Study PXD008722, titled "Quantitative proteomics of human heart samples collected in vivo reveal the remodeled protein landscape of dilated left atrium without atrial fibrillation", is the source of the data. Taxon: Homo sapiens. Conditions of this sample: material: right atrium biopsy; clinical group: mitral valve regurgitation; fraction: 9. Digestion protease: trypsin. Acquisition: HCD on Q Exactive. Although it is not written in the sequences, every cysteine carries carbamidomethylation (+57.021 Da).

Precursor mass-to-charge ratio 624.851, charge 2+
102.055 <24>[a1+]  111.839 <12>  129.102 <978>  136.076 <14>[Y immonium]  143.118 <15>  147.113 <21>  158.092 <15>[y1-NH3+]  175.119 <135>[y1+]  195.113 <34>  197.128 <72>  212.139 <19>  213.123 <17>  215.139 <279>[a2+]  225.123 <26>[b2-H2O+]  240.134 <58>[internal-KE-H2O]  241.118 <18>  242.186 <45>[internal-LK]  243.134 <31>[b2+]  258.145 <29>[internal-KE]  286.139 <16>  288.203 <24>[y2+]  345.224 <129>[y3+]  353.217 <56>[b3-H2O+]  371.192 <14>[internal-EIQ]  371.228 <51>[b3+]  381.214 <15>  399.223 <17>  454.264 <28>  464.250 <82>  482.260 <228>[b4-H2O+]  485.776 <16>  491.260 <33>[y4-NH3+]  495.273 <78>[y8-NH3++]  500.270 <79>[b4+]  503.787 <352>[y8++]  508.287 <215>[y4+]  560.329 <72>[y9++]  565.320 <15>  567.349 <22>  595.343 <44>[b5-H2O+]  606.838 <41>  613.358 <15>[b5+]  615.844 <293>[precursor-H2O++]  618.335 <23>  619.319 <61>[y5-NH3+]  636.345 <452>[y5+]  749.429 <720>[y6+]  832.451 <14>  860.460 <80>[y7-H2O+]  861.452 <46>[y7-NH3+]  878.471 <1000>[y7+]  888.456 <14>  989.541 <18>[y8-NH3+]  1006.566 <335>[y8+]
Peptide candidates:
  ELKEIQYGIR	very high, 99%
PTMs: none; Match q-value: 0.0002; Source protein: Branched-chain-amino-acid aminotransferase, mitochondrial (BCAT2, O15382); Location: 375-384; Taxon: Homo sapiens; Measured neutral mass: 1247.687 Da; Order taken from the database: none